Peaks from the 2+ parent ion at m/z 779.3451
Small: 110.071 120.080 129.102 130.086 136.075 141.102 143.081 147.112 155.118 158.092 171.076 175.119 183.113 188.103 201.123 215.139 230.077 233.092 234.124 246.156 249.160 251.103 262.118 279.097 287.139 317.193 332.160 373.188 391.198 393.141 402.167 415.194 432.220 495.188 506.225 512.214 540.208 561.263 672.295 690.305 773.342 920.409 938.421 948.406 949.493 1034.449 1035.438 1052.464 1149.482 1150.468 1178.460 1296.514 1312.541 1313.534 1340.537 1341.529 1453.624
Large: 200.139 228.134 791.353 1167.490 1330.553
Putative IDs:
1. NIYDNFTEEDAAR, probability 0.99
Monoisotopic mass: 1556.6743 Da
Precursor mass error: +0.9 ppm
Intensity explained: 86%
Measured neutral mass: 1556.676 Da
Ion assignments: y1+ (175.119); y2+ (246.156); y3+ (317.193); y4+ (432.220); y5+ (561.263); y6+ (690.305); y7+ (791.353); y8+ (938.421); y9+ (1052.464); y10+ (1167.490); y11+ (1330.553); b2+ (228.134); b3+ (391.198); b4+ (506.225); b11+ (1312.541); y1-NH3+ (158.092); y4-NH3+ (415.194); y6-H2O+ (672.295); y7-H2O+ (773.342); y8-H2O+ (920.409); y9-H2O+ (1034.449); y9-NH3+ (1035.438); y10-H2O+ (1149.482); y10-NH3+ (1150.468); y11-NH3+ (1313.534); b3-H2O+ (373.188); a2+ (200.139); internal AA (143.081); internal DN (230.077); internal NF-CO (234.124); internal YD-CO (251.103); internal NF (262.118); internal YD (279.097); internal YDN (393.141); internal YDNF (540.208); immonium F (120.080); immonium Y (136.075)

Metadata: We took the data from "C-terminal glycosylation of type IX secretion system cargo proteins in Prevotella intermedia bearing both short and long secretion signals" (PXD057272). Derived from Prevotella intermedia ATCC 25611 = DSM 20706. Experimental condition: strain: ATCC 25611; medium: brain-heart infusion and tryptic soy broth with hemin, vitamin K and cysteine; time: 24 h growth. enzyme=trypsin. Recorded on Orbitrap Fusion Lumos.